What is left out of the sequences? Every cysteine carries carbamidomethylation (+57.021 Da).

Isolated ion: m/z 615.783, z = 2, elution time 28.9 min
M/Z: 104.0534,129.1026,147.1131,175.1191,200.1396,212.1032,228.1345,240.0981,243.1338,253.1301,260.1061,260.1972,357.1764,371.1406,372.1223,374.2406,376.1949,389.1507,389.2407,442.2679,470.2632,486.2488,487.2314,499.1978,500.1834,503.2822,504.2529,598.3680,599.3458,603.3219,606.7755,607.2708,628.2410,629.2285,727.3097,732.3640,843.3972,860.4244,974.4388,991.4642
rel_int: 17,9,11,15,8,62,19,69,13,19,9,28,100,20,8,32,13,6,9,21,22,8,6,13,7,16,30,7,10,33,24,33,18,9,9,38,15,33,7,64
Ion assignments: y1 +R 175.1191; y3 +NS 376.1949; y4 +Q 504.2529; y5 +V 603.3219; y6 +E 732.3640; y7 +Q 860.4244; y8 +M 991.4642; b2 +QE(-h2o) 240.0981; b3 +M 371.1406; b4 +Q 499.1978; b5 +E 628.2410; b6 +V 727.3097; y4-NH3 487.2314; y7-NH3 843.3972; y8-NH3 974.4388; a2 212.1032; prec-H2O²⁺ 606.7755; prec-NH3²⁺ 607.2708; internal VQ-CO 200.1396; internal VQ 228.1345; internal MQ 260.1061; internal QEV 357.1764; internal MQE 389.1507; internal E(-h2o)MQE 500.1834; imm(M) 104.0534
Best candidate: QE(-h2o)MQEVQNSR
Confidence in the match: 0.90
Close rivals: nothing close
Elemental formula: C48H79N17O19S | Theoretical neutral mass: 1229.5459 Da | Explained intensity: 75% | Backbone bonds with an ion: 7 of 9 | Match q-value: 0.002 | Protein: Heteroous nuclear ribonucleoprotein A2/B1 (HNRNPA2B1, Q5ZME1) | Residues the ladder does not order: Q1-E2, N8-S9

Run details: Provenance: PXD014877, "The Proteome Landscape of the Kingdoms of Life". The sample: organism: Gallus gallus; fraction: high-pH fraction 7. Proteins were subjected to digestion with trypsin. The measurements used Q Exactive as the mass spectrometer and HCD for fragmentation.